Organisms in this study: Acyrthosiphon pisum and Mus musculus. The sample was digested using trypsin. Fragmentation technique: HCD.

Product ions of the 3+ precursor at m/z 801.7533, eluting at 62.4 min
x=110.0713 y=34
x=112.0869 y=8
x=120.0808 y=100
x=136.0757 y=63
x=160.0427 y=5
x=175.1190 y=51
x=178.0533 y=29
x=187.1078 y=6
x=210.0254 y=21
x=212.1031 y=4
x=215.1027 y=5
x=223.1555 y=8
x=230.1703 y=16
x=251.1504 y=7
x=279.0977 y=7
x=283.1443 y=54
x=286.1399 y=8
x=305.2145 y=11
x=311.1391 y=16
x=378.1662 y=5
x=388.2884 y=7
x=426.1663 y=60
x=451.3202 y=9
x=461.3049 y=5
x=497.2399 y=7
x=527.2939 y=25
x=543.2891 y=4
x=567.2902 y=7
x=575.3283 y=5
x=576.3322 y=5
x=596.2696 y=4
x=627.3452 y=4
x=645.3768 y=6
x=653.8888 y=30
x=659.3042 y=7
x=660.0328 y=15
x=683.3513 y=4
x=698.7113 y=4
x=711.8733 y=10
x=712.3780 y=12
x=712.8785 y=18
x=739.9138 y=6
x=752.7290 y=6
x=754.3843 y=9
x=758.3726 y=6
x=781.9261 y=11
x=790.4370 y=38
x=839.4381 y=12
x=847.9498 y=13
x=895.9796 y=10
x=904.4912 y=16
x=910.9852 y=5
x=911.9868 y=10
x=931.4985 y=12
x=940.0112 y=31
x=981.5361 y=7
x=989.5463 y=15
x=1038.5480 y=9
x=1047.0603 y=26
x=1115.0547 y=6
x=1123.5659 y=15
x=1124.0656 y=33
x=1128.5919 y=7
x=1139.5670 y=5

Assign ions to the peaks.
112.09 R-NH3 immonium; 120.08 F immonium; 136.08 Y immonium; 175.12 y1; 187.11 internal DV-CO; 215.10 internal DV; 279.10 internal YD; 283.14 a2; 286.14 internal DVA; 305.21 intact tag; 311.14 b2; 378.17 internal YDV; 426.17 b3; 596.27 b5; 645.38 y8-NH3^2; 653.89 y8^2; 659.30 y5-NH3; 660.03 y15^3; 739.91 y10^2; 752.73 y17^3; 758.37 y6-NH3; 781.93 y11-NH3^2; 790.44 y11^2; 839.44 y12-NH3^2; 847.95 y12^2; 895.98 y13-NH3^2; 904.49 y13^2; 931.50 y14-NH3^2; 940.01 y14^2; 989.55 y15^2; 1038.55 y16-NH3^2; 1047.06 y16^2; 1128.59 y17^2

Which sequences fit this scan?
FYDVALDTGDK[+304.2071]VVQC[+57.0215]GRR - 0.99